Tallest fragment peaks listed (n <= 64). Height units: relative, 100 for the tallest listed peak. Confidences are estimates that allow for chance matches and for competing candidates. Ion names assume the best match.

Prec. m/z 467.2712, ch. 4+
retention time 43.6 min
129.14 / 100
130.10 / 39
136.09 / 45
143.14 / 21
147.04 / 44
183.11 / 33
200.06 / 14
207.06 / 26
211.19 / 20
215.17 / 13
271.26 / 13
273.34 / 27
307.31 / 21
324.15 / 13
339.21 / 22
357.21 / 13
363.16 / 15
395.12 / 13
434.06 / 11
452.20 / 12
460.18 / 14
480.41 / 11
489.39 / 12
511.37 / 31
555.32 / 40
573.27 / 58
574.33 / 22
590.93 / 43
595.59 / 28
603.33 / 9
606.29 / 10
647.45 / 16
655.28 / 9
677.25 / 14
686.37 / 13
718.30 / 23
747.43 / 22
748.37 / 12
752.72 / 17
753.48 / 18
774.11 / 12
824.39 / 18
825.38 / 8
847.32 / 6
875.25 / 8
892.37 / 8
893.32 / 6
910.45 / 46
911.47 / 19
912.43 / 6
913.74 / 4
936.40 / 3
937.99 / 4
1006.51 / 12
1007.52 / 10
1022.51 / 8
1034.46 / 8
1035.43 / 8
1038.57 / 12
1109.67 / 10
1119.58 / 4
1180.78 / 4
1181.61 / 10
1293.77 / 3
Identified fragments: 147.04 = y1; 357.21 = y3; 747.43 = y6; 910.45 = y7; 1038.57 = y8; 1109.67 = y9; 555.32 = y9^2; 1180.78 = y10; 590.93 = y10^2; 1293.77 = y11; 647.45 = y11^2; 752.72 = y13^2; 363.16 = b3; 460.18 = b4; 573.27 = b5; 686.37 = b6; 1119.58 = b10; 129.14 = y1-H2O; 339.21 = y3-H2O; 892.37 = y7-H2O; 207.06 = a2; 136.09 = immonium Y; 574.33 = b5 iso1; 748.37 = y6 iso1; 911.47 = y7 iso1
Hits:
1) AYKPLIAAQYSRFPIK - 99%
PTMs: none | Elemental formula: C90H140N22O21 | Monoisotopic mass: 1865.0563 Da | Bond coverage: 10 of 15 | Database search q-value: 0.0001 | Residues the ladder does not order: A1-K3, S11-F13, P14-I15

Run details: The biological source of the sample is Xenopus laevis. Protease: trypsin. Instrument = Orbitrap Fusion; fragmentation = HCD. Fragment m/z values are accurate only to about 0.5.